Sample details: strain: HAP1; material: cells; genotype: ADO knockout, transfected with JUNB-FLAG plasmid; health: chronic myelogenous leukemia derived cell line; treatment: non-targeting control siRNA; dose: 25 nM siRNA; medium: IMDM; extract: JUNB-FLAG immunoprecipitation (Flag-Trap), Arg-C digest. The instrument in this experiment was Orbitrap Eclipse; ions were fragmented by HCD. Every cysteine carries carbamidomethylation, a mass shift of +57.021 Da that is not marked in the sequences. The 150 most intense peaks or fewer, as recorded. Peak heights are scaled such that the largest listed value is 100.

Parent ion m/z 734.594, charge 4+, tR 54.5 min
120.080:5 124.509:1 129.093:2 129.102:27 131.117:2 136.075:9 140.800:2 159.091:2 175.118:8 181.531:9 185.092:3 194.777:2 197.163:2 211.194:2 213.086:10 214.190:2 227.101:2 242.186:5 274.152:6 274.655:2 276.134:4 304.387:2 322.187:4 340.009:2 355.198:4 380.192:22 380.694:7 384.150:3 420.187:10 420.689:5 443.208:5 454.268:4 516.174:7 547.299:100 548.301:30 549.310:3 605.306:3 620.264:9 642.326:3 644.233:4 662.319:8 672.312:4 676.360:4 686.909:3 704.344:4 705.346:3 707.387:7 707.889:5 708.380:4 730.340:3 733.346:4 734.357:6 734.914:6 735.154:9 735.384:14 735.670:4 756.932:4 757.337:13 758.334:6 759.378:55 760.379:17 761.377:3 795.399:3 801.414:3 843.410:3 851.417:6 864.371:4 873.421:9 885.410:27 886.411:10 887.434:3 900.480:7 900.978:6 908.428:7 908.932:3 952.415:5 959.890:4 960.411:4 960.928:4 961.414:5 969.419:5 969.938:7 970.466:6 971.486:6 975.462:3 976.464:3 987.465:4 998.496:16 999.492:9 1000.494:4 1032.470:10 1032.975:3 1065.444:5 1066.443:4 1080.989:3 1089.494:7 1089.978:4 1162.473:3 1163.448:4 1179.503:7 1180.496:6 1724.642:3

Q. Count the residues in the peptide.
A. It contains 24 residues.

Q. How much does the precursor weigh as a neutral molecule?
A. Using (m/z − 1.00728) × 4, the mass is 2934.347 Da.

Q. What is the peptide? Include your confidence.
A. KLPDGMDQLPEKWYCSNNPDPQFR - confident

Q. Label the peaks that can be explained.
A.
175.118 → y1 +R
322.187 → y2 +F
547.299 → y4 +PQ
274.152 → y4++
662.319 → y5 +D
759.378 → y6 +P
380.192 → y6++
873.421 → y7 +N
987.465 → y8 +N
242.186 → b2 +KL
454.268 → b4 +PD
642.326 → b6 +GM
885.410 → b8 +DQ
443.208 → b8++
998.496 → b9 +L
851.417 → b14++
960.928 → y15-NH3++
1080.989 → y17-H2O++
214.190 → a2
730.340 → precursor-NH3++++
185.092 → int PD-CO
213.086 → int PD
227.101 → int PE
276.134 → int QF
355.198 → int PEK
516.174 → int PDGMD
644.233 → int PDGMDQ
864.371 → int PEKWYC
120.080 → imm(F)
136.075 → imm(Y)
159.091 → imm(W)
274.655 → y4++ M+1
380.694 → y6++ M+1
548.301 → y4 M+1
760.379 → y6 M+1
761.377 → y6 M+2
886.411 → b8 M+1
999.492 → b9 M+1
1000.494 → b9 M+2

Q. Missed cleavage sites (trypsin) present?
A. 2, namely after K1 and K12.

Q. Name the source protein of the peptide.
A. MORC family CW-type zinc finger protein 3 (MORC3, Q14149), residues 421 to 444.

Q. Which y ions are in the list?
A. y1, y2, y4, y5, y6, y7 and y8.